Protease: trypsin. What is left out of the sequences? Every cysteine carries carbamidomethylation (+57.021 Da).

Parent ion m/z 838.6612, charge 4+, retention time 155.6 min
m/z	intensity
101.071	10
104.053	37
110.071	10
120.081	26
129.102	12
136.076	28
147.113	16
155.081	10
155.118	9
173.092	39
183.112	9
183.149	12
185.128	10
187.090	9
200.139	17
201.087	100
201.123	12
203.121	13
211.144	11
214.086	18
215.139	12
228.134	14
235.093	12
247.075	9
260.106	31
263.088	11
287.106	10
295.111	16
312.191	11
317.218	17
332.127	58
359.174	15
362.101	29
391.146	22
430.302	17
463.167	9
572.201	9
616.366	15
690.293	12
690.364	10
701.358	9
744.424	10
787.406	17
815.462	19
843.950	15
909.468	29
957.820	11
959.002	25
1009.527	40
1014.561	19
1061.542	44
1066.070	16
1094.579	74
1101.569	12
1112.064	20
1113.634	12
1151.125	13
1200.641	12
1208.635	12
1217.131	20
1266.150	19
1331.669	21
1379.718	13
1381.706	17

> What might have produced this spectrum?
AEMMQVMDDIGLTVMLGHHEVAQAQGEIGIK
Probability: 0.99
Alternatives: -

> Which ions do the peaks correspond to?
  101.071 Q immonium
  104.053 M immonium
  110.071 H immonium
  129.102 y1-H2O+
  147.113 y1+
  173.092 a2+
  183.112 int. TV-H2O
  200.139 int. QV-CO
  201.087 b2+
  201.123 int. TV
  215.139 int. LT
  228.134 int. QV
  235.093 int. MM-CO
  247.075 int. MD
  260.106 int. MQ
  263.088 int. MM
  317.218 y3+
  332.127 b3+
  359.174 int. MQV
  362.101 int. MDD
  391.146 int. MMQ
  430.302 y4+
  463.167 b4+
  616.366 y6+
  690.293 b6+
  690.364 y13++
  744.424 y7+
  787.406 y15++
  815.462 y8+
  843.950 y16++
  909.468 y17++
  959.002 y18++
  1009.527 y19++
  1014.561 y10+
  1066.070 y20++
  1094.579 y21++
  1113.634 y11+
  1151.125 y22++
  1208.635 y23++
  1266.150 y24++
  1331.669 y25++
  1379.718 y13+

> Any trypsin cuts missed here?
No missed sites.

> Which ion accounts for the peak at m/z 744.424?
For m/z 744.424, the assignment is y7+: the last 7 residues (QGEIGIK), charge 1+.

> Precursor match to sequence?
The deviation from the calculated m/z of 838.6606 is +0.8 ppm.